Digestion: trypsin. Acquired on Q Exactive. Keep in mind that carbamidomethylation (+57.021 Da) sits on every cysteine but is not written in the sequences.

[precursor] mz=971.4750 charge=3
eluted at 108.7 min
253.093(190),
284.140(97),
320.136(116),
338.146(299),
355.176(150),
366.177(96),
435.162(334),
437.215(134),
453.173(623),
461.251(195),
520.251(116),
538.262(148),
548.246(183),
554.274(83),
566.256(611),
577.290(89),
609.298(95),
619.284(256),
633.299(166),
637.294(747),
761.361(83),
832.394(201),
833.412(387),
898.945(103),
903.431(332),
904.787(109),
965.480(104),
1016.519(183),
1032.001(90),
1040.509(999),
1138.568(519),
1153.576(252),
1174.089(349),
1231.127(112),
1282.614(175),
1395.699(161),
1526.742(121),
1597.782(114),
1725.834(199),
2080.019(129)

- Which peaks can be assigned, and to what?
  253.093,internal-HD
284.140,internal-PW
320.136,b3-H2O
338.146,b3
355.176,internal-PWA
366.177,internal-HDI
435.162,b4-H2O
437.215,internal-AHDI
453.173,b4
461.251,y3
538.262,a5
548.246,b5-H2O
554.274,internal-PWAGAA
566.256,b5
577.290,y10++
609.298,a6
619.284,b6-H2O
633.299,y5
637.294,b6
761.361,y6
832.394,y7
833.412,b8
898.945,y17++
903.431,y8
904.787,y25+++
965.480,precursor-H2O+++
1016.519,y9
1032.001,b20-H2O++
1040.509,y19++
1138.568,y21++
1153.576,y10
1174.089,y22++
1282.614,y11
1395.699,y12
1526.742,y13
1597.782,y14
1725.834,y16
2080.019,y19

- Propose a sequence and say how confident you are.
  EAHDIAPVPWAGAAMLEHLAAQGDWQK
P(correct): 0.99